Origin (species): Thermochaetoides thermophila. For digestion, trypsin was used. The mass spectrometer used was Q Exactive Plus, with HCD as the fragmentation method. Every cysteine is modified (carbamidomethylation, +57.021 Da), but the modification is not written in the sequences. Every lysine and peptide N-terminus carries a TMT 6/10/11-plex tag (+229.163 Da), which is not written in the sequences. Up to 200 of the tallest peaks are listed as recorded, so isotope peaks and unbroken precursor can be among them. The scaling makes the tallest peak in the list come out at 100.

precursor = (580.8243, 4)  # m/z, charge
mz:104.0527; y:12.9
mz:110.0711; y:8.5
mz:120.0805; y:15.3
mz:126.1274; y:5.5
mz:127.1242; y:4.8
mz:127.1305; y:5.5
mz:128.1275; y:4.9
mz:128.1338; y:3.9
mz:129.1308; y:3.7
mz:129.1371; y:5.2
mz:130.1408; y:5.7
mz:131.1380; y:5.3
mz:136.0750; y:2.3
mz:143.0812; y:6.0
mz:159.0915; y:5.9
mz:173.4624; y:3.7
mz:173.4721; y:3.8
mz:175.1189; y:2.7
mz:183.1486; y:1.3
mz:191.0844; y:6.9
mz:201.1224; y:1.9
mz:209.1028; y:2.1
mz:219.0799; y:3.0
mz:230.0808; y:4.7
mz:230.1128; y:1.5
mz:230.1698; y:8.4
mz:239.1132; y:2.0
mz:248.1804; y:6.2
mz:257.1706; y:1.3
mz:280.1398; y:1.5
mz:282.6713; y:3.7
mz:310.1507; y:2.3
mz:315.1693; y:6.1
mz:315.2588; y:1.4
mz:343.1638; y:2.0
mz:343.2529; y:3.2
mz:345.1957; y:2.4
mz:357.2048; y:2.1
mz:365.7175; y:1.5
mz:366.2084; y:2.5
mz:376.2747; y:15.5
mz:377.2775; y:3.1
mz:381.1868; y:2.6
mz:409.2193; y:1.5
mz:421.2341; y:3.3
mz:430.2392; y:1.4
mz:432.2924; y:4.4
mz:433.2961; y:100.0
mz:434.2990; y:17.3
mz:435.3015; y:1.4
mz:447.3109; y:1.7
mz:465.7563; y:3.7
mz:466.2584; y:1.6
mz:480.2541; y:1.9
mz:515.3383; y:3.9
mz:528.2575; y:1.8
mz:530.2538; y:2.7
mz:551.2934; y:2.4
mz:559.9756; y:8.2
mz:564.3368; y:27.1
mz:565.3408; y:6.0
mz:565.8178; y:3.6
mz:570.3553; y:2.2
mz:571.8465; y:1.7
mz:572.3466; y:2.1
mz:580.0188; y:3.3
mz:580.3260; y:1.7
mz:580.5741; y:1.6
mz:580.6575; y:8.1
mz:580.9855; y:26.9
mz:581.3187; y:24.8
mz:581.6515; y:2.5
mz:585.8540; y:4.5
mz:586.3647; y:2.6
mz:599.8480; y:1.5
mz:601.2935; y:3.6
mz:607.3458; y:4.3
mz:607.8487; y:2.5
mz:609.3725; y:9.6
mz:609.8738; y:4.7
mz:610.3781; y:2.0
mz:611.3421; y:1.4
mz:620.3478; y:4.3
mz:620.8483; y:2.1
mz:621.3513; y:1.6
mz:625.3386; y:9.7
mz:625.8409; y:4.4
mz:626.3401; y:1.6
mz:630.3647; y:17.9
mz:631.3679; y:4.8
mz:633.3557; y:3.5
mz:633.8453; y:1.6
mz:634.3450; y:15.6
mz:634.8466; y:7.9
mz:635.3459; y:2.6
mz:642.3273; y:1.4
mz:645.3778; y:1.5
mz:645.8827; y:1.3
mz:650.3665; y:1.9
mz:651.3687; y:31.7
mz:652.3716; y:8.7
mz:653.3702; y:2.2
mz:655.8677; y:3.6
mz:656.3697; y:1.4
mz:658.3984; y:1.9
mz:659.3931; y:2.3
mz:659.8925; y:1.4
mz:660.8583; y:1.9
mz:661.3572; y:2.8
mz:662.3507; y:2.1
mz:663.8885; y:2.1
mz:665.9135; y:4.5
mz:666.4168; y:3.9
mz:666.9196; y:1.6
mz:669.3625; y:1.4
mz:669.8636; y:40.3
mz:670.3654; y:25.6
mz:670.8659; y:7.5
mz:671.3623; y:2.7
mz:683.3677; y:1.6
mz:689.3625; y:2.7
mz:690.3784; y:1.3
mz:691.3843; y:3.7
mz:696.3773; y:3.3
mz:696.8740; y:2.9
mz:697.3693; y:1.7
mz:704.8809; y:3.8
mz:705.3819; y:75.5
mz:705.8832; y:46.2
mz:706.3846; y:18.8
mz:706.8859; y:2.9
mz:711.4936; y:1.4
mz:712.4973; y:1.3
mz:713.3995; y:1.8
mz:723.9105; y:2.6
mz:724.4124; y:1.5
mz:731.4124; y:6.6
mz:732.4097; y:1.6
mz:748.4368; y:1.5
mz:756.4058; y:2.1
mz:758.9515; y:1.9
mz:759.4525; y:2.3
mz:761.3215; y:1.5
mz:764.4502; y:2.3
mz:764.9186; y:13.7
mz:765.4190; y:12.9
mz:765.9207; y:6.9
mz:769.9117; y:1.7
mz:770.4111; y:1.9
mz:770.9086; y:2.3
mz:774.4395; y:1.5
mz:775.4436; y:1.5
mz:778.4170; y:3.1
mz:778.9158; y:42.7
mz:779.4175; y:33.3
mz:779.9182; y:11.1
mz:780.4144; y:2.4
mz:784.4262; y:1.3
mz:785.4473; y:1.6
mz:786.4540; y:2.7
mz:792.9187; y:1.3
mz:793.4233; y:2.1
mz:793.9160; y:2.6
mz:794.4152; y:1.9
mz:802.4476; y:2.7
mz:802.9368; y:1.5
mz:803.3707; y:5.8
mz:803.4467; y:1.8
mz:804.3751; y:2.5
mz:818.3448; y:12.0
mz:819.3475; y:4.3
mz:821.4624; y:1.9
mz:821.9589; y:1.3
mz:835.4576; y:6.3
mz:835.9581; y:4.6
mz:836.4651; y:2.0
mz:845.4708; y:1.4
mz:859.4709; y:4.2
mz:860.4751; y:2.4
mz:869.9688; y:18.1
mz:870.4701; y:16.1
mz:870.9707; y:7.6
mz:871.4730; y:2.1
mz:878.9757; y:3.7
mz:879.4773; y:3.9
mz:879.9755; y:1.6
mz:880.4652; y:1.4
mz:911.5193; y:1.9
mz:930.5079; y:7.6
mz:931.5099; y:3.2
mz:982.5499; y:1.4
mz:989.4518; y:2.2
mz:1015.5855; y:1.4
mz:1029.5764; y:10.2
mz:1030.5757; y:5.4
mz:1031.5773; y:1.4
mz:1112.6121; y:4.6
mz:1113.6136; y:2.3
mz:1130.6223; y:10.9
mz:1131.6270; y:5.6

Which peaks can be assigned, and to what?
376.2747: y1, 433.2961: y2, 564.3368: y3, 282.6713: y3^2, 651.3687: y4, 764.4502: y5, 911.5193: y6, 982.5499: y7, 343.2529: b1, 515.3383: b3, 630.3647: b4, 731.4124: b5, 859.4709: b6, 930.5079: b7, 1029.5764: b8, 1130.6223: b9, 634.3450: b10^2, 669.8636: b11^2, 705.3819: b12^2, 778.9158: b13^2, 835.4576: b14^2, 878.9757: b15^2, 633.3557: y4-18, 713.3995: b5-18, 1112.6121: b9-18, 625.3386: b10-18^2, 660.8583: b11-18^2, 696.3773: b12-18^2, 769.9117: b13-18^2, 869.9688: b15-18^2, 315.2588: a1, 143.0812: int AA, 191.0844: int SM-28, 201.1224: int VT, 209.1028: int HA, 219.0799: int SM, 230.1128: int TQ, 239.1132: int TH, 280.1398: int HAA, 310.1507: int THA, 381.1868: int THAA, 409.2193: int AVTH, 104.0527: M immonium, 110.0711: H immonium, 120.0805: F immonium, 230.1698: cleaved tag, 126.1274: reporter, 127.1242: reporter, 127.1305: reporter, 128.1275: reporter, 128.1338: reporter, 129.1308: reporter, 129.1371: reporter, 130.1408: reporter, 131.1380: reporter, 377.2775: y1 M+1, 434.2990: y2 M+1, 435.3015: y2 M+2, 565.3408: y3 M+1, 625.8409: b10-18^2 M+1, 626.3401: b10-18^2 M+2, 631.3679: b4 M+1, 634.8466: b10^2 M+1, 635.3459: b10^2 M+2, 652.3716: y4 M+1, 653.3702: y4 M+2, 661.3572: b11-18^2 M+1, 670.3654: b11^2 M+1, 670.8659: b11^2 M+2, 671.3623: b11^2 M+3, 696.8740: b12-18^2 M+1, 697.3693: b12-18^2 M+2, 705.8832: b12^2 M+1, 706.3846: b12^2 M+2, 706.8859: b12^2 M+3, 732.4097: b5 M+1, 770.4111: b13-18^2 M+1, 770.9086: b13-18^2 M+2, 779.4175: b13^2 M+1, 779.9182: b13^2 M+2, 780.4144: b13^2 M+3, 835.9581: b14^2 M+1, 836.4651: b14^2 M+2, 860.4751: b6 M+1, 870.4701: b15-18^2 M+1, 870.9707: b15-18^2 M+2, 871.4730: b15-18^2 M+3, 879.4773: b15^2 M+1, 879.9755: b15^2 M+2, 931.5099: b7 M+1, 1030.5757: b8 M+1, 1031.5773: b8 M+2, 1113.6136: b9-18 M+1, 1131.6270: b9 M+1

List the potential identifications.
ITADTQAVTHAAFLSMGK (near certain, 99%)

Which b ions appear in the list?
b1, b3, b4, b5, b6, b7, b8, b9, b10, b11, b12, b13, b14 and b15.